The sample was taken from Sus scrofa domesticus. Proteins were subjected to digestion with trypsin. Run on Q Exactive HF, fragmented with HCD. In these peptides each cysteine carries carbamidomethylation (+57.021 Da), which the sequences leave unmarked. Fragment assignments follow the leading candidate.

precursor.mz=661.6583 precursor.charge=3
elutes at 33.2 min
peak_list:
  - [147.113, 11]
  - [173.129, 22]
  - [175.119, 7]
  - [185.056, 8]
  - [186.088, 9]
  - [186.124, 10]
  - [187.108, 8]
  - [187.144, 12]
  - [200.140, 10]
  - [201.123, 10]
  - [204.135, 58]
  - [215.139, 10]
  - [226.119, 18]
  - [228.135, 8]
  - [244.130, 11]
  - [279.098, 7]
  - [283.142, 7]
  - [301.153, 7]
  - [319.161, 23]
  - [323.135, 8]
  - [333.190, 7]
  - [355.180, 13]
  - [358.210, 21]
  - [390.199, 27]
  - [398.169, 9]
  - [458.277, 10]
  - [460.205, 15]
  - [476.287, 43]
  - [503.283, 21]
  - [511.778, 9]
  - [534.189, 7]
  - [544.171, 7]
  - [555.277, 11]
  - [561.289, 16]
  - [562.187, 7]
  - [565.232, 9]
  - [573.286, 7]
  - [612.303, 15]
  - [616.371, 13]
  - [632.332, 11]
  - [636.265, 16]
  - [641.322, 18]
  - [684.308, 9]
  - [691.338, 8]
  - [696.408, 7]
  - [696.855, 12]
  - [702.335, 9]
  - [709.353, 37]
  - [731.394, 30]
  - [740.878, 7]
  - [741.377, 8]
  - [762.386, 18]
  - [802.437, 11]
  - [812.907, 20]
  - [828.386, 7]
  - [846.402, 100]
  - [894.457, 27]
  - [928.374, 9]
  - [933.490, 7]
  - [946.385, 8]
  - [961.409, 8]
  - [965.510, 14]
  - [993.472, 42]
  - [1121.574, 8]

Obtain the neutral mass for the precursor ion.
That works out to 1981.953 Da: (m/z − 1.00728) × 3.

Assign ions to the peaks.
147.11 (y1 +K) | 204.14 (y2 +G) | 319.16 (y3 +D) | 390.20 (y4 +A) | 503.28 (y5 +I) | 616.37 (y6 +I) | 731.39 (y7 +D) | 894.46 (y8 +Y) | 511.78 (y9^2 +K) | 641.32 (y12^2 +SGD) | 762.39 (y14^2 +LE) | 812.91 (y15^2 +T) | 460.21 (b4) | 573.29 (b5 +L) | 702.34 (b6 +E) | 961.41 (b9 +SGD) | 684.31 (b12^2 +KYD) | 186.12 (y2-H2O) | 187.11 (y2-NH3) | 301.15 (y3-H2O) | 555.28 (b5-H2O) | 828.39 (b8-H2O)

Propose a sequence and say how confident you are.
DDKTLESGDKYDIIADGK (0.99)
Probably co-isolated: SLKFPLACEEK/2 at m/z 661.35, with 201.12 (b2) | 476.29 (b4) | 565.23 (y4) | 636.27 (y5) | 846.40 (y7) | 993.47 (y8) | 1121.57 (y9)